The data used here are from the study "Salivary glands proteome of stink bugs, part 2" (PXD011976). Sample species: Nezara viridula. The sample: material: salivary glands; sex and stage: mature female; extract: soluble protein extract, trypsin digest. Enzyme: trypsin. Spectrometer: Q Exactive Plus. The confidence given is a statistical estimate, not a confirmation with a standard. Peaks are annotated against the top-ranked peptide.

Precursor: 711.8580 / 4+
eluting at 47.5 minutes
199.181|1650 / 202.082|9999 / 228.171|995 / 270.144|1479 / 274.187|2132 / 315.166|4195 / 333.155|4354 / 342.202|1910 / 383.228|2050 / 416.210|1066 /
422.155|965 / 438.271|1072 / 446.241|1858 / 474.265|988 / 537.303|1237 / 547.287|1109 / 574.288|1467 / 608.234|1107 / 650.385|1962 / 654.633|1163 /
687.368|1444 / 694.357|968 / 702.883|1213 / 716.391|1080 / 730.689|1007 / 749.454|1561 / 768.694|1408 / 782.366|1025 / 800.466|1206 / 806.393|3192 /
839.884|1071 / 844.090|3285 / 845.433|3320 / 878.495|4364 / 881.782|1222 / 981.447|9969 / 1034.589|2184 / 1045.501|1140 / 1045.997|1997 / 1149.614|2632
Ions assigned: 202.08 b2, 228.17 int VK, 274.19 y2, 315.17 b3, 342.20 int ILD, 474.27 y4, 654.63 y16^3, 716.39 y6, 768.69 y19^3, 782.37 y13^2, 806.39 y20^3, 839.88 y14^2, 844.09 y21^3, 845.43 y7, 881.78 y22^3, 981.45 y16^2, 1045.50 y17^2, 1046.00 y17^2+i, 1149.61 b10-17
Candidate: SNIILDVKPWDDETNMKELEAEVR - 99%
Modifications: none; Chemical formula: C123H198N32O43S; Calculated mass: 2843.4011 Da; Mass error: +0.6 ppm; Matched intensity: 60%; Cleavages seen: 12 of 23; From protein: Elongation factor 1-delta (NEZAVI_LOCUS14175, A0A9P0HRN8); Location: 406-429; Organism: Nezara viridula; Measured neutral mass: 2843.403 Da; Residues whose order the peaks leave open: S1-N2, D6-V7, P9-W10, D12-K17, L19-E20, A21-E22, V23-R24